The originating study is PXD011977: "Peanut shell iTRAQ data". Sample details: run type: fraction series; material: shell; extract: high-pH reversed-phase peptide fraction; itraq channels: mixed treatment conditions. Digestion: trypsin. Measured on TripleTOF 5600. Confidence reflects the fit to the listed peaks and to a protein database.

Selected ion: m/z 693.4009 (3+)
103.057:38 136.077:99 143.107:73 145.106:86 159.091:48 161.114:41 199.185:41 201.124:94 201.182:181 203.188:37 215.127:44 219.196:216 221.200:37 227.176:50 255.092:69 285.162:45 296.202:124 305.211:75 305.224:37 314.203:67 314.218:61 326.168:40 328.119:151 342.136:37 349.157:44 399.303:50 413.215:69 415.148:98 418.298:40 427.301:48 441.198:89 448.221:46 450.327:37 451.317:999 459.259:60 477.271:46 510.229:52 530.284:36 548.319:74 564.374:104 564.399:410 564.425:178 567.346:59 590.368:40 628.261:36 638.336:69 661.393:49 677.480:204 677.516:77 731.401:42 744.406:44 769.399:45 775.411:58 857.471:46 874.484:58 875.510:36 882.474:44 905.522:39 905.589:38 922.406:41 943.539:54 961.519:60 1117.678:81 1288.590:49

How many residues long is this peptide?
Its length is 16 residues.

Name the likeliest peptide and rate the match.
1. ISLLYANVSPDDILLK(itraq8) [high]

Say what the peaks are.
136.077 (imm Y); 201.124 (b2); 227.176 (int LL); 296.202 (b3-H2O); 305.211 (cleaved tag); 314.203 (b3); 441.198 (int PDDI); 451.317 (y1); 477.271 (int SLLY); 564.399 (y2); 661.393 (b6); 677.480 (y3); 857.471 (b8-NH3); 874.484 (y13-NH3++); 905.589 (y5); 943.539 (b9-H2O); 961.519 (b9); 1117.678 (y7)

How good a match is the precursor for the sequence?
A theoretical m/z of 693.4065 puts the error at -8.1 ppm.

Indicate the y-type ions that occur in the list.
y1, y2, y3, y5 and y7.